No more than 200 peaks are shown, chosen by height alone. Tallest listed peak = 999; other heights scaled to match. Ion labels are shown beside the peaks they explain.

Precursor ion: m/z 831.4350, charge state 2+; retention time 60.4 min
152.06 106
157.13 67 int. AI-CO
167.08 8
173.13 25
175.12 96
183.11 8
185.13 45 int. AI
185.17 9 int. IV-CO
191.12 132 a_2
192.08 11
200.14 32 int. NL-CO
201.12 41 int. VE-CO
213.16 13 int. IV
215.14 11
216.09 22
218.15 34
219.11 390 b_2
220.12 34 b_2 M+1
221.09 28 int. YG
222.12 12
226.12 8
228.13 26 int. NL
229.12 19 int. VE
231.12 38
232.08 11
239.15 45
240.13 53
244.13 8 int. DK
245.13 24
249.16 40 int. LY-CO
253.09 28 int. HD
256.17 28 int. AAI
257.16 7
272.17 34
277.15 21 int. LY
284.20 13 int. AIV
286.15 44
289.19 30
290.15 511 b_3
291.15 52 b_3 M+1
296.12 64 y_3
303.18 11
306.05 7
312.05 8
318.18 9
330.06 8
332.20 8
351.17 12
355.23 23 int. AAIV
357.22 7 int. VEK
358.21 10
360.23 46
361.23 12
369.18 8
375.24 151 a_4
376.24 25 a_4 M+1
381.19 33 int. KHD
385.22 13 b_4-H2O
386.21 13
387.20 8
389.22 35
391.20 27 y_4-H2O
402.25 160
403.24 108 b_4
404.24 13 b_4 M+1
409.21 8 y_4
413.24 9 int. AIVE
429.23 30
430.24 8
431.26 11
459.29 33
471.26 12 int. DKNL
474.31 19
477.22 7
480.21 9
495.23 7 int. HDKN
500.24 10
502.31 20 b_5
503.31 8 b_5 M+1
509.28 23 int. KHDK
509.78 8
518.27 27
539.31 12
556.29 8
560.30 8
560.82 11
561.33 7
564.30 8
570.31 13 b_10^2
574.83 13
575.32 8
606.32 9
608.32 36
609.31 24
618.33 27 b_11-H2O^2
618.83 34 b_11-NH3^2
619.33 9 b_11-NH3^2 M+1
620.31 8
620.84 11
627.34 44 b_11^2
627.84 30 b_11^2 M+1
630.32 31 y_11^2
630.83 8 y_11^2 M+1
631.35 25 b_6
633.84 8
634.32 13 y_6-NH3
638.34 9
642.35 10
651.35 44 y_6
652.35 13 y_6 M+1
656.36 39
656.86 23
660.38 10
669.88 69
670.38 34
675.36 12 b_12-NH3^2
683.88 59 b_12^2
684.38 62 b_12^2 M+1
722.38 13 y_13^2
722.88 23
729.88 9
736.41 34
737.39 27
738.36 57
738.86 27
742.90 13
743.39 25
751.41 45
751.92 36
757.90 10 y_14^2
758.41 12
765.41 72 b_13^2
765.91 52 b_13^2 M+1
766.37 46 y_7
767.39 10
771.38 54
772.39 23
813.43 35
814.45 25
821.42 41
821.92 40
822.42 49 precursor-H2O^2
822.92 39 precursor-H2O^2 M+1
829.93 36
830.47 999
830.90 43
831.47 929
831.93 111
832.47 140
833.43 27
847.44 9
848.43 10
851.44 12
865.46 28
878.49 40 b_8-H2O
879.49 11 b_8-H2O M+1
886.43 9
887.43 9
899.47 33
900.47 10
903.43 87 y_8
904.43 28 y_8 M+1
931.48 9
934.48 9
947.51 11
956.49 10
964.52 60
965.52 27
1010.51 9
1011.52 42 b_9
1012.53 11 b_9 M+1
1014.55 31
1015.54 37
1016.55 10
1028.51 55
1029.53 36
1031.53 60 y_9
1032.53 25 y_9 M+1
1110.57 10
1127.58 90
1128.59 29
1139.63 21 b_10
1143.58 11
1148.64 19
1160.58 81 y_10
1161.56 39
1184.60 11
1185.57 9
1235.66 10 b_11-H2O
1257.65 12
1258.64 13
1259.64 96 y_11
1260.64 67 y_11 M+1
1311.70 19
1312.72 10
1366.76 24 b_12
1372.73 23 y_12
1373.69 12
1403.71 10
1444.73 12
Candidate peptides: {"FAAIVEKHDKNLYGG": 0.99}
Mods: none
Calculated monoisotopic mass: 1660.8573 Da
Bonds covered: 13 of 14
Source protein: Uncharacterized protein (SPO3325, Q5LN87)
Position in protein: 345-359
Observed mass: 1660.855 Da
Order taken from the database: none
Probable co-eluting peptide: QKEMQGQADAIVAAAK, 2+, precursor 829.93. Ions: y_2 at 218.15 | b_2 at 257.16 | y_3 at 289.19 | y_4 at 360.23 | b_3 at 386.21 | y_5 at 459.29

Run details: Organisms in this study: Alteromonas macleodii and Ruegeria pomeroyi DSS-3. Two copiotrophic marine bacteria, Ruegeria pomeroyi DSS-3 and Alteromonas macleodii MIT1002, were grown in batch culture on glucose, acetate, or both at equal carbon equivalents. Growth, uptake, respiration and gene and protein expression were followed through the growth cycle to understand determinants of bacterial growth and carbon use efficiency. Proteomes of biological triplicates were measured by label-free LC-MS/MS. Experimental condition: strain: DSS-3; material: cells; medium: glucose + acetate. Cleaved with trypsin. Instrument | Orbitrap Fusion.